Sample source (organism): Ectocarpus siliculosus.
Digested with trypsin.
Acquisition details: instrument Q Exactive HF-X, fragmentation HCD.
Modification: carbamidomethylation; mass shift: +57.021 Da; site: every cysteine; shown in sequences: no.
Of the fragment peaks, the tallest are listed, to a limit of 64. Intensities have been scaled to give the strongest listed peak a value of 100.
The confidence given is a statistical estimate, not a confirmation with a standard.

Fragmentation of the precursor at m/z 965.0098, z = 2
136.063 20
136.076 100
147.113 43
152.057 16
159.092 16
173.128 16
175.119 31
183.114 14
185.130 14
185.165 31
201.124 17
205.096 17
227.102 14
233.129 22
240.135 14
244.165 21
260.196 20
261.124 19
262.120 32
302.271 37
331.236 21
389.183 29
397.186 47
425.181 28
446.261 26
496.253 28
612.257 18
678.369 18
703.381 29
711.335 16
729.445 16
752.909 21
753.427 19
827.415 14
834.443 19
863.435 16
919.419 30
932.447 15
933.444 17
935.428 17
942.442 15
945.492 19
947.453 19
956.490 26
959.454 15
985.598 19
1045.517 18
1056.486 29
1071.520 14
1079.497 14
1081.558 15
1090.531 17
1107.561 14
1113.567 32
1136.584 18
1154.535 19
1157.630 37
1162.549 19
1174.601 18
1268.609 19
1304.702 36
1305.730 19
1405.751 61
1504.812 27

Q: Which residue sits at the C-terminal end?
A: K, lysine.

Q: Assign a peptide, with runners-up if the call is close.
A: GFGYVTFGDKQGLLDALK
Match confidence: 0.99

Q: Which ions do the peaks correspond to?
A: 136.076 imm. Y | 1405.751 y13 | 397.186 a4 | 147.113 y1 | 1157.630 y11 | 1304.702 y12 | 262.120 b3 | 703.381 y13(2+) | 425.181 b4 | 1504.812 y14 | 956.490 precursor-NH3(2+) | 446.261 y4 | 331.236 y3 | 752.909 y14(2+) | 260.196 y2 | 834.443 y15(2+) | 985.598 y9 | 205.096 b2 | 729.445 y7